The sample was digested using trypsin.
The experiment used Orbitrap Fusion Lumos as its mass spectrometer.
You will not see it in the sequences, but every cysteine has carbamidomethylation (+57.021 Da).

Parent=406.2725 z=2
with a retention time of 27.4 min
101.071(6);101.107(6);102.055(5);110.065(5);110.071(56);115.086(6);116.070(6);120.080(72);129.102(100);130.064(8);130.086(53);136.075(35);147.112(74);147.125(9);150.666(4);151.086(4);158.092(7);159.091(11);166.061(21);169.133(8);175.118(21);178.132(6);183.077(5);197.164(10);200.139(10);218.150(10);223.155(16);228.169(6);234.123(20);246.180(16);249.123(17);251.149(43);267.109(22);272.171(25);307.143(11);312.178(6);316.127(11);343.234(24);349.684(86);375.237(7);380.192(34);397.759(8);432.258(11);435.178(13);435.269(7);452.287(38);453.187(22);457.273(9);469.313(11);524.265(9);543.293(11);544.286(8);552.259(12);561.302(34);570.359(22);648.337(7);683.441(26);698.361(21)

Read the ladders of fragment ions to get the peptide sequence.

Taking the precursor at m/z 406.2725 with its charge of 2+, we get a neutral mass of 810.530 Da.

y-ion series, C-terminus onward, starting at 19.018 (water plus a proton):
y1 147.112: +128.094 = K
y2 246.180: +99.068 = V
y3 343.234: +97.054 = P
y4 457.273: +114.039 = N
y5 570.359: +113.086 = L/I
y6 683.441: +113.082 = L/I
Difference between MH+ and the last y ion: 128.10 = K

The peptide assignment is KLLNPVK, for which the calculated mass is 810.533 Da. The steps do not tell L from I, so the letters chosen there are not shown by the ladders.

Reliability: 95%
Peak labels: 101.107: a1, 129.102: y1-H2O, 130.086: y1-NH3, 147.112: y1, 228.169: y2-H2O, 246.180: y2, 343.234: y3, 397.759: precursor-NH3++, 452.287: b4-NH3, 457.273: y4, 469.313: b4, 570.359: y5, 683.441: y6